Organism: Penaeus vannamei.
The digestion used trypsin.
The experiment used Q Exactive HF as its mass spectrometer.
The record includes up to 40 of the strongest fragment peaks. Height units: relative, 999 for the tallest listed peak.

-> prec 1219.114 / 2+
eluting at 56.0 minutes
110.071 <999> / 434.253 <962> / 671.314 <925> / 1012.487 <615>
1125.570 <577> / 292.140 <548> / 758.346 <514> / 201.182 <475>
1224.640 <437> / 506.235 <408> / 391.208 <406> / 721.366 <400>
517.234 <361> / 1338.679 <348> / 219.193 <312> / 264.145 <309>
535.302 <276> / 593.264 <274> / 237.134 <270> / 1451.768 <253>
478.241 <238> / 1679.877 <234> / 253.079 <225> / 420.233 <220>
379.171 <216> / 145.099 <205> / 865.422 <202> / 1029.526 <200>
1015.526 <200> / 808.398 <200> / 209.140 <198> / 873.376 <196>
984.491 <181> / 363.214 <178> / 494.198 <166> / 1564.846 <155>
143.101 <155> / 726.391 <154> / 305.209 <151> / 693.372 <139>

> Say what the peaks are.
  671.314 y6
  758.346 y7 +S
  873.376 y8 +D
  434.253 b1 +(+304.21)-E
  535.302 b2 +T
  721.366 b4 +GE
  808.398 b5 +S
  865.422 b6 +G
  1012.487 b7 +F
  1125.570 b8 +L
  1224.640 b9 +V
  1338.679 b10 +N
  1451.768 b11 +L
  1564.846 b12 +I
  1679.877 b13 +D
  1029.526 b17++
  693.372 a4
  984.491 a7
  209.140 internal-HV-CO
  237.134 internal-HV
  292.140 internal-PGH
  379.171 internal-SPGH
  391.208 internal-PGHV
  506.235 internal-PGHVD
  110.071 immonium H

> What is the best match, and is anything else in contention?
(+304.21)-ETGESGFLVNLIDSPGHVDF
Conf.: secure, 99%
Alternatives: none close

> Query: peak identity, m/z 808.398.
The peak at m/z 808.398 comes from b5, that is, the first 5 residues (ETGES), charge 1+.